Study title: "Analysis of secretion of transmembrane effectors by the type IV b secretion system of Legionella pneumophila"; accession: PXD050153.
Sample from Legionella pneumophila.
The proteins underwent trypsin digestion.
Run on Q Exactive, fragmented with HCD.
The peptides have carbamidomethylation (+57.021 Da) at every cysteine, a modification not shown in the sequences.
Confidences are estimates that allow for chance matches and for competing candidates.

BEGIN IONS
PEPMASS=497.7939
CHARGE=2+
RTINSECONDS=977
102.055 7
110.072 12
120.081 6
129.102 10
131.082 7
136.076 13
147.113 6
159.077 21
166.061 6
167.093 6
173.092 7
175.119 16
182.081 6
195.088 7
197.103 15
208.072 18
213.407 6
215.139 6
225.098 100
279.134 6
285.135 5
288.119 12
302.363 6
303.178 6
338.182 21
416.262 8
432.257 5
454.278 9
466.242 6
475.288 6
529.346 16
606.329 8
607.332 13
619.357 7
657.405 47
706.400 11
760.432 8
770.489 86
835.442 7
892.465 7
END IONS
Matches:
* SHLQLIQR | 50%
* SHLQLLQR | 50%
Measured neutral mass: 993.573 Da
Explained peaks under the best match: H immonium 110.07, y(1) 175.12, a(2) 197.10, b(2) 225.10, y(2) 303.18, b(3) 338.18, y(3) 416.26, y(7)(2+) 454.28, b(4) 466.24, y(4) 529.35, y(5) 657.41, y(6) 770.49